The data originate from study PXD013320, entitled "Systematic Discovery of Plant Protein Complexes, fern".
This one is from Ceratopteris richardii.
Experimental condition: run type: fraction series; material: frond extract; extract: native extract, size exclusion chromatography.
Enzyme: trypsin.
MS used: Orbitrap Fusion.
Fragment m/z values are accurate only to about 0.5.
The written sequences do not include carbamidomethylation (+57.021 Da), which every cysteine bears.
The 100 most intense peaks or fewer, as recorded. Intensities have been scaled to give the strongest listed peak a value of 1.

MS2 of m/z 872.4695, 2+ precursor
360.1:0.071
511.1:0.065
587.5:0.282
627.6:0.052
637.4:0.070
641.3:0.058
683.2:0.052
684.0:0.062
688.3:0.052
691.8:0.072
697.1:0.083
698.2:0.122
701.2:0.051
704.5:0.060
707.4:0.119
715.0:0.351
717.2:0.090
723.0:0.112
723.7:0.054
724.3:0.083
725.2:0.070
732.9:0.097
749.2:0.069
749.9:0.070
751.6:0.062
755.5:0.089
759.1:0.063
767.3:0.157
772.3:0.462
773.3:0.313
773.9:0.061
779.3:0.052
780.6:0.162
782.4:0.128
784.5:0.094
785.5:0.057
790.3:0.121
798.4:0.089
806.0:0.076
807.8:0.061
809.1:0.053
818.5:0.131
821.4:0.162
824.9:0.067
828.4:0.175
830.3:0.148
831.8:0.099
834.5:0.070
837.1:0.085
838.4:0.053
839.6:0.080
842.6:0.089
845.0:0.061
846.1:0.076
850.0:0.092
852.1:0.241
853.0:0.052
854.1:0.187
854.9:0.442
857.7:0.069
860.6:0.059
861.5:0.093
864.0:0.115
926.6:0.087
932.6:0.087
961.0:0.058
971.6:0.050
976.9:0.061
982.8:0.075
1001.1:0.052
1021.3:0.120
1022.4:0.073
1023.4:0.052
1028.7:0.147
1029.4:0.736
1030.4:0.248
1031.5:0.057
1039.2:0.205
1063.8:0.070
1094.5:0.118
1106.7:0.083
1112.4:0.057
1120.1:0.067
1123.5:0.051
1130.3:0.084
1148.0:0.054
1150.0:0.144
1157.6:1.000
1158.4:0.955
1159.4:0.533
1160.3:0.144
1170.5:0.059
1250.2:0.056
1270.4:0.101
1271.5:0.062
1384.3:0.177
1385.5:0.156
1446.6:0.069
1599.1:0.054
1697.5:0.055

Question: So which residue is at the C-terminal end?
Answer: R = arginine.

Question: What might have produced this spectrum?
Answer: M(ox)VINIQPDEISSIIR (prob. 99%)

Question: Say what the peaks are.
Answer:
  688.3 y6
  1029.4 y9
  1157.6 y10
  1270.4 y11
  749.2 y13++
  360.1 b3
  715.0 b6
  697.1 b6-H2O
  698.2 b6-NH3
  1039.2 b9-NH3
  1030.4 y9 isotope
  1271.5 y11 isotope

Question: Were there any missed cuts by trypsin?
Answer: Zero missed sites.

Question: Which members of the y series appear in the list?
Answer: y6, y9, y10, y11 and y13.

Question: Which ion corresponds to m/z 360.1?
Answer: Assignment for m/z 360.1: b3, i.e. the first 3 residues (MVI), charge 1+.